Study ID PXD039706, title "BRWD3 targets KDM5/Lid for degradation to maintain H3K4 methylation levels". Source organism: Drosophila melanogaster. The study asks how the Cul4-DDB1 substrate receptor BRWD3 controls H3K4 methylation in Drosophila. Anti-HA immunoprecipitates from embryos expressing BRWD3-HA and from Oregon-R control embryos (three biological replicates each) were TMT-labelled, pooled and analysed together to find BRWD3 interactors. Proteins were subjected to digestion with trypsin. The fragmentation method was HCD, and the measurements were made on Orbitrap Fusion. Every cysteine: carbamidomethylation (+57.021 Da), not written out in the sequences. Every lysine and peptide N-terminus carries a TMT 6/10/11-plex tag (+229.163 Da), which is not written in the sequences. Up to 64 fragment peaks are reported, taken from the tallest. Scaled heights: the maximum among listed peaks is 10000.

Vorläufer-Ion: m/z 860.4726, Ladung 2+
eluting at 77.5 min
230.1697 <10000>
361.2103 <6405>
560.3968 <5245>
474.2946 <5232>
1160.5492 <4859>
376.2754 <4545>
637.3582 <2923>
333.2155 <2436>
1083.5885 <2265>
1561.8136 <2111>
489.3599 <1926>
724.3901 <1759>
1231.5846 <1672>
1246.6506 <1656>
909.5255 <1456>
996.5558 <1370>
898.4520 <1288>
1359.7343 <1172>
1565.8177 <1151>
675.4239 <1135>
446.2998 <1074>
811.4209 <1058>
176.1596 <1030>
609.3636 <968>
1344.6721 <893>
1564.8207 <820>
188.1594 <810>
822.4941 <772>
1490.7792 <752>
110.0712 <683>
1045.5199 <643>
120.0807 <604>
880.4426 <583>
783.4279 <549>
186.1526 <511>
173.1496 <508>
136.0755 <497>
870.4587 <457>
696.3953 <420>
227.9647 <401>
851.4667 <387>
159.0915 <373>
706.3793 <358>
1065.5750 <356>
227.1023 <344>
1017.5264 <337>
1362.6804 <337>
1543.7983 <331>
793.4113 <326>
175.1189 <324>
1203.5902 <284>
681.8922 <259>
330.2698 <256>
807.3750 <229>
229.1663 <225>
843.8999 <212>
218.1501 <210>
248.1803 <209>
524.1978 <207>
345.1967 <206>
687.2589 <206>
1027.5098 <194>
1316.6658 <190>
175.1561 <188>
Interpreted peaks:
120.08 → immonium F
136.08 → immonium Y
230.17 → tag ion
333.22 → a1+
361.21 → b1+
376.28 → y1+
446.30 → a2+
474.29 → b2+
489.36 → y2+
560.40 → y3+
609.36 → a3+
637.36 → b3+
675.42 → y4+
696.40 → a4+
706.38 → b4-H2O+
724.39 → b4+
783.43 → a5+
793.41 → b5-H2O+
811.42 → b5+
822.49 → y5+
851.47 → prec-H2O++
870.46 → a6+
880.44 → b6-H2O+
898.45 → b6+
909.53 → y6+
996.56 → y7+
1017.53 → a7+
1027.51 → b7-H2O+
1045.52 → b7+
1065.58 → y8-H2O+
1083.59 → y8+
1160.55 → b8+
1203.59 → a9+
1231.58 → b9+
1246.65 → y9+
1344.67 → b10+
1359.73 → y10+
Proposed peptide: MLYSSSFDALK - 99%
Theoretical neutral mass: 1718.9319 Da | Backbone bonds with an ion: 10 of 10 | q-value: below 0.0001 | From protein: Cofilin/actin-depolymerizing factor homolog (tsr, P45594) | Protein positions: 105-115 | Taxon: Drosophila melanogaster | Measured neutral mass: 1718.931 Da